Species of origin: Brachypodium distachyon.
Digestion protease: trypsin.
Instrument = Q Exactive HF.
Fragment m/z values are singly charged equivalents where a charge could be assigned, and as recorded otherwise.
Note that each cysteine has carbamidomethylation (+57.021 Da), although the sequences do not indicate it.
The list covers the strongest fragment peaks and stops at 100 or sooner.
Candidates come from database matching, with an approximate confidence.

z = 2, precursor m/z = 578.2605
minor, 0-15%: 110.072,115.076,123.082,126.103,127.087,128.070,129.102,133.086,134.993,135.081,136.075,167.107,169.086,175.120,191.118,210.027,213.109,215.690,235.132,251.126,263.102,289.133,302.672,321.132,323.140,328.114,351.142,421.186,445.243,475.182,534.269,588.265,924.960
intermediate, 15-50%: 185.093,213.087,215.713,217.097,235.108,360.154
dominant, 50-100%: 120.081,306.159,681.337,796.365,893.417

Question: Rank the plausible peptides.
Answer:
1. FDPDFIDMR: 99%

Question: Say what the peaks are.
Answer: 120.081 = imm F, 175.120 = y1, 185.093 = int. DP-28, 213.087 = int. DP, 235.108 = a2, 263.102 = b2, 289.133 = y2-17, 306.159 = y2, 328.114 = int. DPD, 360.154 = b3, 421.186 = y3, 475.182 = b4, 534.269 = y4, 588.265 = int. PDFID, 681.337 = y5, 796.365 = y6, 893.417 = y7

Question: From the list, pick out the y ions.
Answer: y1, y2, y3, y4, y5, y6 and y7.

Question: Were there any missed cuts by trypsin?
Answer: None present.

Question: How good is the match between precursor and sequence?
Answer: Calculated m/z: 578.2606; error: -0.2 ppm.